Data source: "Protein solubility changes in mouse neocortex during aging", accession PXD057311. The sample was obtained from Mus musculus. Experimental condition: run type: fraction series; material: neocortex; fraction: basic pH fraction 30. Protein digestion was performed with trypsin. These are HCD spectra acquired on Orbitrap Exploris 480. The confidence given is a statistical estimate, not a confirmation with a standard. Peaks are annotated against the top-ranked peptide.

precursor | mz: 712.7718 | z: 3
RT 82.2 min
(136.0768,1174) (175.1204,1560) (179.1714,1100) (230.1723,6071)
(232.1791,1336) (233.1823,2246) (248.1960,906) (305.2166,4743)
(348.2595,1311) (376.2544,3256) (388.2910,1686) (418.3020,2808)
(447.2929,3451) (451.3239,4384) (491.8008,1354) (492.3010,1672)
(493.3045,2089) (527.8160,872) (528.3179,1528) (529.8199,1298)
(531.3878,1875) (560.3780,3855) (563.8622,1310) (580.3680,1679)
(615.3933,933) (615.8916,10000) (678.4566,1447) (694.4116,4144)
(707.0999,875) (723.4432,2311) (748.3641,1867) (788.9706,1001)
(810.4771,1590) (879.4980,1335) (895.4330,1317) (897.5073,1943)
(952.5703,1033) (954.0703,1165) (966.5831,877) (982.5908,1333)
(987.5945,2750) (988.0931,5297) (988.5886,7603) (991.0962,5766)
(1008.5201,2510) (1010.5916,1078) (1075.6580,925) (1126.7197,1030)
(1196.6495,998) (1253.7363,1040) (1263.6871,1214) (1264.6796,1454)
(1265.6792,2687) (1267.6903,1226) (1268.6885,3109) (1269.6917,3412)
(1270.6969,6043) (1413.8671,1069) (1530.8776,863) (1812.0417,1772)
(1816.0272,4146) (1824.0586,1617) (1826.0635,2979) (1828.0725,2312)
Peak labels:
m/z 451.3239: y_1 +K[+304.2071]
m/z 580.3680: y_2 +E
m/z 694.4116: y_3 +N
m/z 1126.7197: y_4 +K[+304.2071]
m/z 563.8622: y_4^2
m/z 1413.8671: y_7 +SSI
m/z 788.9706: y_8^2 +Y
m/z 376.2544: b_1 +[+304.2071]-A
m/z 447.2929: b_2 +A
m/z 560.3780: b_3 +L
m/z 723.4432: b_4 +Y
m/z 810.4771: b_5 +S
m/z 897.5073: b_6 +S
m/z 1010.5916: b_7 +I
m/z 879.4980: b_6-H2O
m/z 348.2595: a_1
m/z 707.0999: p-NH3^3
m/z 136.0768: Imm-Y
m/z 305.2166: intact tag
First choice: [+304.2071]-AALYSSIK[+304.2071]NEK[+304.2071]
Confidence in the match: confident
Next best: none close
Molecular formula: C78[13C]21H165N17[15N]6O27 | Calculated mass: 2135.2772 Da | Precursor mass error: +7.7 ppm | Share of listed intensity explained: 28% | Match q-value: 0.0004 | Source protein: Isoform 2 of PH and SEC7 domain-containing protein 1 (Psd, Q5DTT2-2) | Protein positions: 66-76 | Species: Mus musculus | Neutral mass: 2135.294 Da